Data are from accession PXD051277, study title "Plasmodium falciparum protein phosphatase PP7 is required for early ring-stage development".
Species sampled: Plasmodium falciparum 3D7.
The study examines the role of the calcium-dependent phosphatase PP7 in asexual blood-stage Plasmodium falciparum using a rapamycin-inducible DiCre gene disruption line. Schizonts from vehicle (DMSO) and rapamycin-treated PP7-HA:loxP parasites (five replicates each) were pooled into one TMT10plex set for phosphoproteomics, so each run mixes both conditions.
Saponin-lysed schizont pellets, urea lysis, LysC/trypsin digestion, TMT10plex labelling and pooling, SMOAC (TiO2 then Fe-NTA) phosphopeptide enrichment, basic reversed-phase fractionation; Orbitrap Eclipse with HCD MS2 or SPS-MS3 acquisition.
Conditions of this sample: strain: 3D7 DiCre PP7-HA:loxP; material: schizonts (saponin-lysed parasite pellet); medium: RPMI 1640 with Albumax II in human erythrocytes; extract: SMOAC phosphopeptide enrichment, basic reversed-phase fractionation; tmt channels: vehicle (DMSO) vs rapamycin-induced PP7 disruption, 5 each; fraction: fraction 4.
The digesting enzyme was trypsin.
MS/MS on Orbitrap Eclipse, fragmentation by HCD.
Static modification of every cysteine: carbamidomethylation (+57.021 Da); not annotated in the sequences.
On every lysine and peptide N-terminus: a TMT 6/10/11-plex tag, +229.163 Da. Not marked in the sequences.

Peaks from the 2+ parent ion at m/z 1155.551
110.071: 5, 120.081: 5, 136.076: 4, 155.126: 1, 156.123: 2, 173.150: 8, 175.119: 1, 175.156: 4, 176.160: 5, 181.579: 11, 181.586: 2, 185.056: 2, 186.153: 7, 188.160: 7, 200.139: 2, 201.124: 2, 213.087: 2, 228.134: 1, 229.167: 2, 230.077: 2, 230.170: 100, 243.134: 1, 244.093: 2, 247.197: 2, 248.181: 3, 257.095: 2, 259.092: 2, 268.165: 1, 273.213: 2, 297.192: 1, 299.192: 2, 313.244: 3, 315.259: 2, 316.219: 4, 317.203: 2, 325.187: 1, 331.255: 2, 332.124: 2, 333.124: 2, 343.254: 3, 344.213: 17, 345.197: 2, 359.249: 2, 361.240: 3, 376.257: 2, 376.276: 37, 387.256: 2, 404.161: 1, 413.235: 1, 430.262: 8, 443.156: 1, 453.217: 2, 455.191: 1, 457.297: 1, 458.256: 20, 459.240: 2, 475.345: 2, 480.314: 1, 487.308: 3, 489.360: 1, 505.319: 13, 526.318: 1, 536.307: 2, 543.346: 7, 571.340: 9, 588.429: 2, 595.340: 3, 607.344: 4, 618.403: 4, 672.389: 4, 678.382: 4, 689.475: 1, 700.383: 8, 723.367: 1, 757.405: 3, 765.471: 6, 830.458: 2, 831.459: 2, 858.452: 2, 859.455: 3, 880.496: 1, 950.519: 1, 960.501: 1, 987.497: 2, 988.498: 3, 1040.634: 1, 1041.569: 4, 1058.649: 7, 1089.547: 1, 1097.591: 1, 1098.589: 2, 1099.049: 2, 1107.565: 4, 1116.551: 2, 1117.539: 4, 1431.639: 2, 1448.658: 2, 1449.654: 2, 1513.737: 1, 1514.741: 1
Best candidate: NNLEGTEEFS(ph)DFIEK - 99%
Mods: phosphorylation on S10
Chemical formula: C93[13C]8H155N20[15N]2O37P
Calculated monoisotopic mass: 2309.0870 Da
Explained intensity: 57%
Bond coverage: 12 of 14
Source protein: Zinc finger protein, putative (PF3D7_0308100, O77322)
Residues: 1450-1464
Taxon: Plasmodium falciparum
Measured neutral mass: 2309.087 Da
Labelled peaks:
| m/z | ion |
|---|---|
| 120.081 | imm(F) |
| 230.170 | cleaved tag |
| 316.219 | a1 |
| 344.213 | b1 |
| 359.249 | y1-NH3 |
| 376.276 | y1 |
| 430.262 | a2 |
| 458.256 | b2 |
| 487.308 | y2-H2O |
| 505.319 | y2 |
| 543.346 | a3 |
| 571.340 | b3 |
| 618.403 | y3 |
| 672.389 | a4 |
| 700.383 | b4 |
| 757.405 | b5 |
| 765.471 | y4 |
| 830.458 | a6 |
| 831.459 | a6 isotope |
| 858.452 | b6 |
| 880.496 | y5 |
| 987.497 | b7 |